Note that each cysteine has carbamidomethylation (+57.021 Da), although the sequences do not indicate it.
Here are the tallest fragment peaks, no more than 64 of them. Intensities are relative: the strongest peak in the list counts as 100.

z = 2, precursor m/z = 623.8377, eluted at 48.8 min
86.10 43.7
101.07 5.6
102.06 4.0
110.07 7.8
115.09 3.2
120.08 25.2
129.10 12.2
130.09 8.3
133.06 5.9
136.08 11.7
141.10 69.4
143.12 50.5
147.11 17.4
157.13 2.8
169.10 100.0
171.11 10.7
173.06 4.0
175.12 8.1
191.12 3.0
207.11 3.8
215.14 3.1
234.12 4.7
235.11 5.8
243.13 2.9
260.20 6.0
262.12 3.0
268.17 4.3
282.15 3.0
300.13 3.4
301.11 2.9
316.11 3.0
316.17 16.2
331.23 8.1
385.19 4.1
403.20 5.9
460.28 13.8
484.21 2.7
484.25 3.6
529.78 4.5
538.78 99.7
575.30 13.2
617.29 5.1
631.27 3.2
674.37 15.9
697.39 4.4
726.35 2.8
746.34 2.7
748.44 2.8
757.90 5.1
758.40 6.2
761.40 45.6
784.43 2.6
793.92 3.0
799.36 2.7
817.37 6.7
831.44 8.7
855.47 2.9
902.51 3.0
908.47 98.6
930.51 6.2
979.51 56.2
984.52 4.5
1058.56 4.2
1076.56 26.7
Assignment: GIPAFSVDEALK (prob. 99%)
Calculated mass: 1245.6605 Da | Mass error: +0.3 ppm | Observed mass: 1245.661 Da
Peak annotations: 169.10 = internal-PA, 538.78 = y10^2+, 908.47 = y8, 141.10 = internal-PA-CO, 979.51 = y9, 143.12 = a2, 761.40 = y7, 86.10 = imm L/I, 1076.56 = y10, 120.08 = imm F, 147.11 = y1, 316.17 = internal-PAF, 674.37 = y6, 460.28 = y4, 575.30 = y5, 129.10 = y1-H2O, 171.11 = b2, 130.09 = y1-NH3, 331.23 = y3, 260.20 = y2, 403.20 = internal-PAFS, 235.11 = internal-FS, 617.29 = internal-PAFSVD, 529.78 = y10-H2O^2+, 268.17 = b3, 1058.56 = y10-H2O, 102.06 = imm E, 207.11 = internal-FS-CO, 316.11 = internal-DEA

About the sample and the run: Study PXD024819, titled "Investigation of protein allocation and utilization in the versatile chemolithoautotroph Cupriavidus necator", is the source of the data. Sample from Cupriavidus necator H16. Sample conditions: strain: H16 (DSM 428); genome: GCA_000009285.2; material: whole cells; setting: chemostat steady state; medium: minimal medium, ammonium limitation (fructose carbon source); dilution rate: 0.20 per hour. The enzyme used for digestion was trypsin. For these measurements the instrument was Q Exactive HF and fragmentation was done by HCD.